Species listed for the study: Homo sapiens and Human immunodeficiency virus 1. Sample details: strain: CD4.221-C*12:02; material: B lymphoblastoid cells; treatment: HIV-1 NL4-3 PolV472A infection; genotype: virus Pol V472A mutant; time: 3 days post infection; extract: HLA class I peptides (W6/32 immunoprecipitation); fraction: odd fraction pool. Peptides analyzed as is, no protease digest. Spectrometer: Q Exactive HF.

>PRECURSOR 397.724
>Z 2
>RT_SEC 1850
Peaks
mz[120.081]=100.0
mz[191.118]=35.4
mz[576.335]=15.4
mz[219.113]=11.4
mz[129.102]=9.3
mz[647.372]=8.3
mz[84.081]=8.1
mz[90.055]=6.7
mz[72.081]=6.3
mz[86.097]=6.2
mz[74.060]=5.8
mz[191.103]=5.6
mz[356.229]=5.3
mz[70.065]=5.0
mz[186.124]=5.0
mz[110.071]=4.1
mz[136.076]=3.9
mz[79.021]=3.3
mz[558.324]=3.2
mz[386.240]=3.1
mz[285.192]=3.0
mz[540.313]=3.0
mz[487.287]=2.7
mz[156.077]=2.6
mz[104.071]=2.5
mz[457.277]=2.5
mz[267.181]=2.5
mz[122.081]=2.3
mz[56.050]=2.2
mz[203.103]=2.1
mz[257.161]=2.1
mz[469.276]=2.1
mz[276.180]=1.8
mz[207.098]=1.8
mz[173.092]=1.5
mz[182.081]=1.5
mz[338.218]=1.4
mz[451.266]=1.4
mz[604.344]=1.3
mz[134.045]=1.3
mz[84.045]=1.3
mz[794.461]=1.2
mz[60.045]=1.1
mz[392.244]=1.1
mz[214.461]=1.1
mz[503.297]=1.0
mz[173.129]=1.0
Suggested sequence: FAGKVTTA
Estimated probability: 99%
Bond coverage: 5 of 7; Species: Homo sapiens; Measured neutral mass: 793.433 Da; Order not shown by the fragments: G3-V5
Marked peaks: 72.08 (immonium V), 74.06 (immonium T), 84.08 (immonium K-NH3), 90.06 (y1), 120.08 (immonium F), 173.09 (y2-H2O), 186.12 (int(GK)), 191.10 (y2), 191.12 (a2), 203.10 (int(TT)), 219.11 (b2), 257.16 (int(AGK)), 285.19 (int(GKV)), 356.23 (int(AGKV)), 386.24 (int(GKVT)), 503.30 (b5), 558.32 (y6-H2O), 576.34 (y6), 604.34 (b6), 647.37 (y7)